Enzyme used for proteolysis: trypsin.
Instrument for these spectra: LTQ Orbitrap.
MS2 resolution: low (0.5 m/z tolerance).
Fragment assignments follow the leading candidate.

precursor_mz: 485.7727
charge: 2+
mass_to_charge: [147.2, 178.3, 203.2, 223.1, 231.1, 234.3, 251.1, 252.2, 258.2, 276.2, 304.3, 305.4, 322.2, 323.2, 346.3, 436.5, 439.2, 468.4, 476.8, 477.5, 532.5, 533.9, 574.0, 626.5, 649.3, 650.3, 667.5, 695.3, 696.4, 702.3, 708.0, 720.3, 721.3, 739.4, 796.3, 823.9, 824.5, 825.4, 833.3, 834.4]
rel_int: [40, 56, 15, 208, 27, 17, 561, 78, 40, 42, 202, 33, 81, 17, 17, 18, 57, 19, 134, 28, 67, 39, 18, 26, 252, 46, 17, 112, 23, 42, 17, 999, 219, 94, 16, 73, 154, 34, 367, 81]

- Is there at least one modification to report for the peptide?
  No, there is none to report.

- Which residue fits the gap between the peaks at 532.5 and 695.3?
  Spacing 162.8 -> tyrosine (Y), residue mass 163.1.

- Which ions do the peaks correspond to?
  y1 +K 147.2, y2 +E 276.2, y3 +Y 439.2, y5 +PI 649.3, y6 +A 720.3, y7 +L 833.3, b2 +HL 251.1, b3 +A 322.2, b5 +PI 532.5, b6 +Y 695.3, b7 +E 824.5, y2-H2O 258.2, y6-H2O 702.3, b3-H2O 304.3, a2 223.1, parent-H2O^2+ 476.8, y5 13C 650.3, b6 13C 696.4, y6 13C 721.3, b7 13C 825.4, y7 13C 834.4

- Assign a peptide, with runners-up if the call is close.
  HLAPIYEK
Certainty: secure, 99%